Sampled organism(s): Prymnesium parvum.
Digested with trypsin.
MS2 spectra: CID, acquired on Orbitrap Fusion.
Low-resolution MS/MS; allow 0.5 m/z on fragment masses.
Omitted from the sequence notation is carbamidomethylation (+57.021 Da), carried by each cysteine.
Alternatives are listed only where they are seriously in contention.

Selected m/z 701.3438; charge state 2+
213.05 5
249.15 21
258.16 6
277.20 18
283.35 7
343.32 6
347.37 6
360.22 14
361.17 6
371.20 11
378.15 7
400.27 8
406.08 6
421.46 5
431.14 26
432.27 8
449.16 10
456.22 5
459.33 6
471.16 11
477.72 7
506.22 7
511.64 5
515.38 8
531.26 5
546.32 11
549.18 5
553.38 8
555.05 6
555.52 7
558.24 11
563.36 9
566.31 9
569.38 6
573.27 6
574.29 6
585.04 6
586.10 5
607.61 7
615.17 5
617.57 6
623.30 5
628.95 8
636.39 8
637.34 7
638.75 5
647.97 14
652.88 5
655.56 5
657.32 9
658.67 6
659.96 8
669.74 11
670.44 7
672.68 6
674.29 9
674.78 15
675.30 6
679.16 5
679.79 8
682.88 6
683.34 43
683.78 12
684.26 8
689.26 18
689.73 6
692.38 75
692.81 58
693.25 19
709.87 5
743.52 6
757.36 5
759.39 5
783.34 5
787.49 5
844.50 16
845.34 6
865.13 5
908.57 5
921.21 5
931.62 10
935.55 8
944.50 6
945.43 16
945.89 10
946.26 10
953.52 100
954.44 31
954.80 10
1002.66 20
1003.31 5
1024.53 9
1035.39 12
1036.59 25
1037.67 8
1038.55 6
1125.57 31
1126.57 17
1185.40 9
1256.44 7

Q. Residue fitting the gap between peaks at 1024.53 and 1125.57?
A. The residue mass of threonine (T) is 101.05, which matches the gap of 101.04.

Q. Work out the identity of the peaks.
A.
553.38,y(5)+
953.52,y(9)+
1024.53,y(10)+ +A
1125.57,y(11)+ +T
563.36,y(11)++
277.20,b(2)+ +YL
449.16,b(4)+ +TA
546.32,b(5)+ +P
1035.39,b(10)+
636.39,y(6)-H2O+
935.55,y(9)-H2O+
360.22,b(3)-H2O+
249.15,a(2)+
692.38,precursor-H2O++
954.44,y(9)+ 13C
1126.57,y(11)+ 13C

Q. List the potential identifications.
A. YLTAPTTTADYGK
Estimated confidence: near certain

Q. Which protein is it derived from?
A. BUD13 homolog (AB1Y20_003135, A0AB34JCZ5), residues 11 to 23.

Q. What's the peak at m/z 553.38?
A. m/z 553.38 is y(5)+: the last 5 residues (ADYGK), charge 1+.

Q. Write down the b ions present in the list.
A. b2, b4, b5 and b10.